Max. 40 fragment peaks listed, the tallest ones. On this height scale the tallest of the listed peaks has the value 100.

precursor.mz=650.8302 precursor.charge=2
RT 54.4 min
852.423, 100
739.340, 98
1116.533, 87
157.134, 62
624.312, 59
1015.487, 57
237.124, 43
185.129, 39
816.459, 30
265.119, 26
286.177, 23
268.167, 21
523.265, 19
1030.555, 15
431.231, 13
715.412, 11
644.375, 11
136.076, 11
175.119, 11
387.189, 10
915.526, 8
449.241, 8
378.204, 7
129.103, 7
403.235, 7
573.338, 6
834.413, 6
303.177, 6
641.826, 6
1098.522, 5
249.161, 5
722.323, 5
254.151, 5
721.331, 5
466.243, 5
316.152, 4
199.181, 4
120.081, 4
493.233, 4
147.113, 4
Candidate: AITYLN[Deamidated]TGYQR
P(correct): 99%
Not ruled out: none in contention
Modifications: deamidation on N6 | Calculated mass: 1299.6459 Da | Precursor mass error: -0.1 ppm | Intensity explained: 85% | Bond coverage: 9 of 10 | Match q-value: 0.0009 | Protein: Alpha-2-macroglobulin-P (A2m, Q6GQT1) | Protein positions: 1004-1014 | Measured neutral mass: 1299.646 Da | Residues the ladder does not order: A1-I2
Fragment annotation: 136.076 imm Y | 157.134 a2 | 175.119 y1 | 185.129 b2 | 237.124 int(TY-CO) | 265.119 int(TY) | 268.167 b3-H2O | 286.177 b3 | 303.177 y2 | 378.204 int(ITY) | 387.189 int(LN[Deamidated]TG) | 431.231 b4-H2O | 449.241 b4 | 466.243 y3 | 493.233 int(TYLN[Deamidated]) | 523.265 y4 | 624.312 y5 | 641.826 precursor-H2O++ | 721.331 y6-H2O | 739.340 y6 | 834.413 y7-H2O | 852.423 y7 | 1015.487 y8 | 1098.522 y9-H2O | 1116.533 y9

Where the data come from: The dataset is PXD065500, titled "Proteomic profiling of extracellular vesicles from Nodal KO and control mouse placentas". This one is from Mus musculus. Conditions of this sample: material: placental extracellular vesicles; time: embryonic day 10.5; extract: size exclusion chromatography EVs, gel band. Peptides were generated by digestion with trypsin. These spectra were measured on Orbitrap Fusion.